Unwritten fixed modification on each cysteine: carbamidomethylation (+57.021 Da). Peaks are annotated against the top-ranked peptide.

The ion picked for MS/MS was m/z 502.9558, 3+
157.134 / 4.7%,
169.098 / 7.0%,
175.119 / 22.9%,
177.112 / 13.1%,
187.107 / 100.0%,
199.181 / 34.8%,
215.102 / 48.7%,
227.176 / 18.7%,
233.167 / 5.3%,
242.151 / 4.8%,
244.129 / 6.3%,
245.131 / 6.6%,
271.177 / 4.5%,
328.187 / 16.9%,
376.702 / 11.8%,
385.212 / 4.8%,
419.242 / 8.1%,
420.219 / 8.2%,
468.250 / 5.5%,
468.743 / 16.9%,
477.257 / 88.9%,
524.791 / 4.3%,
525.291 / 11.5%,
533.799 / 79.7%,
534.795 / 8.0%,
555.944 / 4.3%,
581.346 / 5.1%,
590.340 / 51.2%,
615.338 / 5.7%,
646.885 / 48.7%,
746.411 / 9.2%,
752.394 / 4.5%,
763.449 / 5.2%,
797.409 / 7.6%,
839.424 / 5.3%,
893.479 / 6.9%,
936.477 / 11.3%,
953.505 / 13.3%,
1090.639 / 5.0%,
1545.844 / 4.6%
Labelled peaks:
175.119	y1
419.242	y3
385.212	y6^2
953.505	y8
477.257	y8^2
533.799	y9^2
590.340	y10^2
646.885	y11^2
215.102	b2
328.187	b3
615.338	y5-NH3
752.394	y6-NH3
376.702	y6-NH3^2
839.424	y7-NH3
420.219	y7-NH3^2
936.477	y8-NH3
468.250	y8-H2O^2
468.743	y8-NH3^2
524.791	y9-H2O^2
525.291	y9-NH3^2
187.107	a2
199.181	int(LI-CO)
227.176	int(LI)
Candidates:
1. DVLILPSHGRPFR (high)
Elemental formula: C69H111N21O17 | Theoretical neutral mass: 1505.8467 Da | Backbone bonds with an ion: 7 of 12 | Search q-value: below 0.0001 | Organism: Cupriavidus metallidurans | Precursor neutral mass: 1505.846 Da | Order taken from the database: D1-V2, P6-S7, H8-R10, P11-F12

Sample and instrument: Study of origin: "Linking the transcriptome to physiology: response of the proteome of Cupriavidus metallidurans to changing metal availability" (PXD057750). The origin of the sample is Cupriavidus metallidurans CH34. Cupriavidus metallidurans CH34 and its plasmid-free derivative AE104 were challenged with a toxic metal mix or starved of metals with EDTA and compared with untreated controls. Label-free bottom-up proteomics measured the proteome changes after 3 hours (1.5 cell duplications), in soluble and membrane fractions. Sample conditions: medium: Tris-buffered mineral salt medium with sodium gluconate. Enzymatic digestion was performed using trypsin. The mass spectrometer used was Orbitrap Exploris 480, with HCD as the fragmentation method.